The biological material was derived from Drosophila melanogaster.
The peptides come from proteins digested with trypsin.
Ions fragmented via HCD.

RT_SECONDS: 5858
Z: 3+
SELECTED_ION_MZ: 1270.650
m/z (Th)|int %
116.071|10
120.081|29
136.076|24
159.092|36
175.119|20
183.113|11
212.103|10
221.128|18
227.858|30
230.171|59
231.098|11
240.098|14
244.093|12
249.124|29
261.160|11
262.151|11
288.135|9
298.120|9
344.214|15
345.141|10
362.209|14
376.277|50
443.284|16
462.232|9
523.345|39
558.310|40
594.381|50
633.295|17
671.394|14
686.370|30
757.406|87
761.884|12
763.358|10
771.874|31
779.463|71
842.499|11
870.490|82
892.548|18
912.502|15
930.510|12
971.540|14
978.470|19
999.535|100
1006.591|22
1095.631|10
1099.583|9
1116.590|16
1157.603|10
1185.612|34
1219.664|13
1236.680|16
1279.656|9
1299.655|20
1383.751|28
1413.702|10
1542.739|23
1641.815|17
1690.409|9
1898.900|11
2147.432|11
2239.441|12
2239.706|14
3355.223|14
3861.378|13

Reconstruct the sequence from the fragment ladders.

With m/z 1270.650 and charge 3+, the precursor has a neutral mass of 3808.928 Da.

y ladder (C-terminus first), start = water + proton (19.018):
y1 376.277: +357.259 = K(+229.16)
y2 523.345: +147.068 = F
y3 594.381: +71.036 = A
y5 779.463: +185.082 = a gap that may be A + N, or G + Q (this step gives no order)
y6 892.548: +113.085 = L/I
y7 1006.591: +114.043 = N
y9 1236.680: +230.089 = a gap that may be E + T, or M + V (this step gives no order)
y10 1383.751: +147.071 = F
Step from the last y ion to MH+: 2426.18 = a gap of unknown composition

b ions, from the N-terminus, starting at a proton (1.007):
b1 344.214: +343.207 = N with the terminal +229.16
b2 443.284: +99.070 = V
b3 558.310: +115.026 = D
b4 686.370: +128.060 = Q
b5 757.406: +71.036 = A
b6 870.490: +113.084 = L/I
b7 999.535: +129.045 = E
b8 1185.612: +186.077 = W
b9 1299.655: +114.043 = N
b10 1413.702: +114.047 = N
b11 1542.739: +129.037 = E
b12 1641.815: +99.076 = V
b14 1898.900: +257.085 = a gap that may be C(+57.02) + P, or E + Q (this step gives no order)

Joining the ladders at b 1898.900 and y 1383.751: 528.29 = a gap of unknown composition

That gives (+229.16)-NVDQALEWNNEV{257.085}{528.29}F{230.089}NL{185.082}AFK(+229.16); these steps do not settle the rest. L is written for L/I.

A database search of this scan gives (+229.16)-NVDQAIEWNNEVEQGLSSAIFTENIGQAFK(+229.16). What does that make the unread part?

EQ weighs 257.101, for the gap of 257.085.
GLSSAI weighs 528.291, for the gap of 528.29.
TE weighs 230.090, for the gap of 230.089.
GQ weighs 185.080, for the gap of 185.082.
Whole peptide: calculated 3808.931 Da, measured 3808.928.

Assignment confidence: 0.99
Peak identities: 376.277 y1 +K(+229.16), 523.345 y2 +F, 594.381 y3 +A, 779.463 y5 +GQ, 892.548 y6 +I, 1006.591 y7 +N, 1236.680 y9 +TE, 1383.751 y10 +F, 344.214 b1 +(+229.16)-N, 443.284 b2 +V, 558.310 b3 +D, 686.370 b4 +Q, 757.406 b5 +A, 870.490 b6 +I, 999.535 b7 +E, 1185.612 b8 +W, 1299.655 b9 +N, 1413.702 b10 +N, 1542.739 b11 +E, 1641.815 b12 +V, 1898.900 b14 +EQ, 1219.664 y9-NH3, 842.499 a6, 971.540 a7, 221.128 internal FT-CO, 231.098 internal TE, 244.093 internal DQ, 249.124 internal FT, 261.160 internal IF, 345.141 internal TEN, 362.209 internal IFT, 120.081 imm. F, 159.092 imm. W, 230.171 whole tag